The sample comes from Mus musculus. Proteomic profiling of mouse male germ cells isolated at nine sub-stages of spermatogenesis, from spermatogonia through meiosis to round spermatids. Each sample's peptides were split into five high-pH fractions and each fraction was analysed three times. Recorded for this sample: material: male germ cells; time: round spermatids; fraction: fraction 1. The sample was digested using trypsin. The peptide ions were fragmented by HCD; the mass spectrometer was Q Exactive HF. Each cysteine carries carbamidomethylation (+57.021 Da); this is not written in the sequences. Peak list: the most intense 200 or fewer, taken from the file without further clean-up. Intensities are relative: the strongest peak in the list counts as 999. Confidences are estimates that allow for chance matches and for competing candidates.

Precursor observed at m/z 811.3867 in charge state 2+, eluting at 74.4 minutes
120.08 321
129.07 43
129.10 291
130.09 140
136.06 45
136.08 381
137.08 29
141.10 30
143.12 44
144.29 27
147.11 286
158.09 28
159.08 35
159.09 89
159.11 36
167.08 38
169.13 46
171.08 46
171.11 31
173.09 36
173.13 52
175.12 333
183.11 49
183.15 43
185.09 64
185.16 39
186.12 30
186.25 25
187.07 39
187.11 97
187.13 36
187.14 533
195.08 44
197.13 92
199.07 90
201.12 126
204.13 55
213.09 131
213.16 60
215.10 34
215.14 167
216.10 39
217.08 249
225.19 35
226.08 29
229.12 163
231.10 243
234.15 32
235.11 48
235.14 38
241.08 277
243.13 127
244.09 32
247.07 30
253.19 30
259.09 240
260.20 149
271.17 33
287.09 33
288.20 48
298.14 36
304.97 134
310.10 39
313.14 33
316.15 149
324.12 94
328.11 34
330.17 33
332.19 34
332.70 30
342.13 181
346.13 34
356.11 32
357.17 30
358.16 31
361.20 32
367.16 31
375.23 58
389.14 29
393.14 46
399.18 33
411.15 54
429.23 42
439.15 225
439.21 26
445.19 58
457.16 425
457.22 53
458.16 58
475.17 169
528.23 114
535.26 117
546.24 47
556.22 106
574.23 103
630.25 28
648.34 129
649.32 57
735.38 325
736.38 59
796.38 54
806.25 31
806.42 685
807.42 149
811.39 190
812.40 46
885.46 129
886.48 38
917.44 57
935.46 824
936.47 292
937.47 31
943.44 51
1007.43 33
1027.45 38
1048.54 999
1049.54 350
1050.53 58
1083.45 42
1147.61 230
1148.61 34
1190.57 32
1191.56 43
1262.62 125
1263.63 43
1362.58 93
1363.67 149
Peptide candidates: {"EETDVLEASLCSLR": 0.99}
Modifications: only the fixed ones
Theoretical neutral mass: 1620.7665 Da
Error: -4.7 ppm
Share of listed intensity explained: 60%
Backbone bonds with an ion: 12 of 13
Protein's organism: Mus musculus
Peaks accounted for: 158.09 = y1-NH3; 159.08 = AS internal; 173.13 = SL-CO internal; 175.12 = y1; 183.11 = SL-H2O internal; 185.16 = VL-CO internal; 187.11 = DV-CO internal; 199.07 = TD-H2O internal; 201.12 = SL internal; 213.16 = VL internal; 215.10 = DV internal; 215.14 = LE-CO internal; 217.08 = TD internal; 231.10 = a2; 241.08 = b2-H2O; 243.13 = LE internal; 259.09 = b2; 271.17 = y2-NH3; 288.20 = y2; 298.14 = TDV-H2O internal; 316.15 = TDV internal; 342.13 = b3-H2O; 375.23 = y3; 445.19 = ETDV internal; 457.16 = b4-H2O; 458.16 = b4-H2O iso1; 475.17 = b4; 535.26 = y4; 546.24 = a5; 556.22 = b5-H2O; 574.23 = b5; 648.34 = y5; 735.38 = y6; 736.38 = y6 iso1; 806.42 = y7; 807.42 = y7 iso1; 811.39 = prec++; 917.44 = y8-H2O; 935.46 = y8; 936.47 = y8 iso1; 937.47 = y8 iso2; 1048.54 = y9; 1049.54 = y9 iso1; 1147.61 = y10; 1148.61 = y10 iso1; 1262.62 = y11; 1263.63 = y11 iso1; 1363.67 = y12